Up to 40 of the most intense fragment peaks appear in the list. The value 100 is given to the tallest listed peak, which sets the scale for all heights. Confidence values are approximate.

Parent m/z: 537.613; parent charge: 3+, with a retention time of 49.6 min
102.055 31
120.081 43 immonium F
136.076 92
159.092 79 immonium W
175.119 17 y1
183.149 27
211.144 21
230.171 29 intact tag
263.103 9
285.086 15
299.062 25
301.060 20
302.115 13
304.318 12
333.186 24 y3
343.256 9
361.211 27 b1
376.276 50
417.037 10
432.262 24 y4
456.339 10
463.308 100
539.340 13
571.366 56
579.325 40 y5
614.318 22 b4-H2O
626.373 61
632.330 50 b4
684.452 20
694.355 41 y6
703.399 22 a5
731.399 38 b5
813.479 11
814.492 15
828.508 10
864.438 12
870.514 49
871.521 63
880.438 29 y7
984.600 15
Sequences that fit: {"(tmt)-MPSSVWDFVASR": "almost certain"}
Modified residues: a TMT 6/10/11-plex tag on the N-terminus
Elemental formula: C70[13C]4H112N17[15N]O20S
Calculated monoisotopic mass: 1609.8126 Da
Matched intensity: 39%
Bond coverage: 8 of 11
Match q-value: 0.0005
Source protein: Multifunctional protein CAD (Cad, A0A8I5ZMM2)
Position in protein: 2207-2218
Taxon: Rattus norvegicus
Residues the ladder does not order: P2-S4, A10-S11

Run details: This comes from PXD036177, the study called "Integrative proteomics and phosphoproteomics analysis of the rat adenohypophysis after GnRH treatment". The sample originates from Rattus norvegicus. Recorded for this sample: material: adenohypophysis; multiplexed conditions: negative control and GnRH (gonadorelin) treated. Cleaved with trypsin. Acquisition: HCD on Q Exactive HF.